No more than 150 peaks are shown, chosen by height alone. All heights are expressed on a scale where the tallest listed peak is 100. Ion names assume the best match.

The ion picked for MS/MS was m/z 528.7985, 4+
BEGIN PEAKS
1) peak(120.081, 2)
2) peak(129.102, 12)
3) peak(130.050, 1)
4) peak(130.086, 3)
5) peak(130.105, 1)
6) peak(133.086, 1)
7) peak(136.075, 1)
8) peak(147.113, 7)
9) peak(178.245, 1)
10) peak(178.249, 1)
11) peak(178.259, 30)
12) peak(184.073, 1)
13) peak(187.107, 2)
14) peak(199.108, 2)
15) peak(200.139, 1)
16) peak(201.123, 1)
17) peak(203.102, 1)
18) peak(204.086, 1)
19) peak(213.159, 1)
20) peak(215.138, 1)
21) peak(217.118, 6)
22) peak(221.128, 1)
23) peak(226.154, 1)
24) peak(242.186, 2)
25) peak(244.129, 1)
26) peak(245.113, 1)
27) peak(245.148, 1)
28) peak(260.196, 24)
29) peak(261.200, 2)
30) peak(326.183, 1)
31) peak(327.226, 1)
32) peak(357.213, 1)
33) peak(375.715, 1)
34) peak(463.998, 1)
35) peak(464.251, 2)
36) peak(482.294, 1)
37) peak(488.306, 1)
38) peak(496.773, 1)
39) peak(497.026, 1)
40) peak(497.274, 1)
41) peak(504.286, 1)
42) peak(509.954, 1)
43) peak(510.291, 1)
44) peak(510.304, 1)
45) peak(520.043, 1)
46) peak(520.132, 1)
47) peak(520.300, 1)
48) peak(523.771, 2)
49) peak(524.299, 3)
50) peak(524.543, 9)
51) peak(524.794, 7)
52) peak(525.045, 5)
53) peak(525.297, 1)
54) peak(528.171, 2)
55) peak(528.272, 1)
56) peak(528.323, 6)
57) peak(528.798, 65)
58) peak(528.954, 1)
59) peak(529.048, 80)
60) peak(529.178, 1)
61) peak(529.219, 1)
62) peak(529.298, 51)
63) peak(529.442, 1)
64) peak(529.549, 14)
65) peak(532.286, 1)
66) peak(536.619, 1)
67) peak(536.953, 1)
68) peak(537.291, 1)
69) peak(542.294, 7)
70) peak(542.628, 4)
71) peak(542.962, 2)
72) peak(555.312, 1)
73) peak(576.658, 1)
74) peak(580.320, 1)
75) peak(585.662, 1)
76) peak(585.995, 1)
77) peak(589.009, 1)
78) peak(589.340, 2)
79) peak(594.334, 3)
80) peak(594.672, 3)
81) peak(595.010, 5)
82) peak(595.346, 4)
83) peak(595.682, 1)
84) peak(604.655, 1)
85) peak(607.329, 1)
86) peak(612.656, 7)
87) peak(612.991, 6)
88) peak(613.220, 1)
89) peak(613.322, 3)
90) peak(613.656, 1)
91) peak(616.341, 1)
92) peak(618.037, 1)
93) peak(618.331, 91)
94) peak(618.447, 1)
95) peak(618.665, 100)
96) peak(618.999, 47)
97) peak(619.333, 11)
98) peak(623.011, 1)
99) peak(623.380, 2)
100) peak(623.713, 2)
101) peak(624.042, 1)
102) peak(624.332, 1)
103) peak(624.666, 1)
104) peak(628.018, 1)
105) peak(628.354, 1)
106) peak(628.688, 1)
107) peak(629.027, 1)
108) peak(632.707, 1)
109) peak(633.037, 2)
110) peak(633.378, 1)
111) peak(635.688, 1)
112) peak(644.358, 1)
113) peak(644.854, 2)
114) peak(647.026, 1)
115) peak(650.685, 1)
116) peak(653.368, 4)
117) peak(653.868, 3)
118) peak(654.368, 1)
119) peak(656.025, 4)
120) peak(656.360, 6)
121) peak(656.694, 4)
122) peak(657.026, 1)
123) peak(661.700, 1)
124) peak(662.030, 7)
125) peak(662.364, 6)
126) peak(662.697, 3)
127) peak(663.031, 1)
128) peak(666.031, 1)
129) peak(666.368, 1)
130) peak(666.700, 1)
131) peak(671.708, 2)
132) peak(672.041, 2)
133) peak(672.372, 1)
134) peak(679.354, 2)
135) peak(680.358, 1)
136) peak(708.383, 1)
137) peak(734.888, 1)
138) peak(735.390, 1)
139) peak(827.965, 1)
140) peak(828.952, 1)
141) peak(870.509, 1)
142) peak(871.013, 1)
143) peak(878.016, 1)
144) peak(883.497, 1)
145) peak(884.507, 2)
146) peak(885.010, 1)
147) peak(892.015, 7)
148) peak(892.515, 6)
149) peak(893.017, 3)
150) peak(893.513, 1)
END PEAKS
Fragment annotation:
120.081  immonium F
129.102  y1-H2O
130.086  y1-NH3
130.105  y1-H2O isotope
136.075  immonium Y
147.113  y1
201.123  a2
242.186  y2-H2O
260.196  y2
261.200  y2 isotope
357.213  y3-H2O
488.306  y4
524.299  parent-H2O^4
524.543  parent-NH3^4
524.794  parent-NH3^4 isotope
525.045  parent-NH3^4 2nd isotope
525.297  parent-NH3^4 3rd isotope
528.798  parent^4
529.048  parent^4 isotope
529.298  parent^4 2nd isotope
529.549  parent^4 3rd isotope
532.286  b4
542.294  b13^3
542.628  b13^3 isotope
542.962  b13^3 2nd isotope
576.658  y14^3
616.341  y10-NH3^2
618.331  b15^3
618.665  b15^3 isotope
618.999  b15^3 2nd isotope
619.333  b15^3 3rd isotope
644.358  y11-H2O^2
644.854  y11-NH3^2
653.368  y11^2
653.868  y11^2 isotope
654.368  y11^2 2nd isotope
656.025  b16^3
656.360  b16^3 isotope
656.694  b16^3 2nd isotope
657.026  b16^3 3rd isotope
671.708  y16^3
672.041  y16^3 isotope
672.372  y16^3 2nd isotope
679.354  b5
680.358  b5 isotope
Likeliest peptide: VERFFKGYGRIRDIDLK, probability 0.90
Formula: C97H154N28O25
Calculated mass: 2111.1640 Da
Cleavages seen: 8 of 16
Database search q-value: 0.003
Protein: Serine/arginine-rich splicing factor 5 (SRSF5, Q13243)
Observed mass: 2111.165 Da
Order not shown by the fragments: E2-R3, G7-D13, I14-D15

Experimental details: The analysed material came from Homo sapiens. Sample conditions: material: brain tumor tissue; clinical group: medulloblastoma; extract: HLA class II immunoprecipitation (Tü39 and L243). Protease: none. Run on Orbitrap Fusion Lumos, fragmented with HCD.